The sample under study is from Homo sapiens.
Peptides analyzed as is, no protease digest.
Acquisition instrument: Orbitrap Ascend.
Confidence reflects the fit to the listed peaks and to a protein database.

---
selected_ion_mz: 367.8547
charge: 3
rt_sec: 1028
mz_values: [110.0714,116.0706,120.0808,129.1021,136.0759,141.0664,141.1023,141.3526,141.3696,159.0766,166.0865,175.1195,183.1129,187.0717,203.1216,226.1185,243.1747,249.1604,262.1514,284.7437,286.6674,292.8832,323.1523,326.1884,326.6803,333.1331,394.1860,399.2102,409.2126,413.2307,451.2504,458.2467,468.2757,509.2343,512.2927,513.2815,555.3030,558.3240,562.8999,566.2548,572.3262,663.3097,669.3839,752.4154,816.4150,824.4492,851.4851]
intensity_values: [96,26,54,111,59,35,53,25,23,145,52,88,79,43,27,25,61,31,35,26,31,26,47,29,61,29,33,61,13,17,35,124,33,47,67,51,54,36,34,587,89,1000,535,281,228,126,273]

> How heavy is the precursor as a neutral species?
From (m/z − 1.00728) × 3 we get 1100.542 Da.

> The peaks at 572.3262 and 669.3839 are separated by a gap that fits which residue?
Gap: 97.0577 | Match: proline (P) | Residue mass: 97.0528

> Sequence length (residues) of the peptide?
Residue count: 10.

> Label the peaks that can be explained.
175.1195 -> y1 +R; 262.1514 -> y2 +S; 572.3262 -> y5 +PGR; 286.6674 -> y5^2; 669.3839 -> y6 +P; 816.4150 -> y7 +M(+15.99); 458.2467 -> y8^2 +V; 187.0717 -> b2 +DA; 555.3030 -> y5-17; 326.1884 -> y6-18^2; 326.6803 -> y6-17^2; 752.4154 -> y7-64; 851.4851 -> y8-64; 159.0766 -> a2

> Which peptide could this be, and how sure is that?
- DAVM(+15.99)PPGRSR - 99%

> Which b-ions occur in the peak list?
b2.

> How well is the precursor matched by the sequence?
The deviation from the calculated m/z of 367.8538 is +2.4 ppm.

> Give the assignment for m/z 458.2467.
m/z 458.2467 = y8^2; the last 8 residues (VMPPGRSR), charge 2+.

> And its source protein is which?
Epidermal growth factor receptor kinase substrate 8-like protein 1 (EPS8L1, Q8TE68), residues 108 to 117.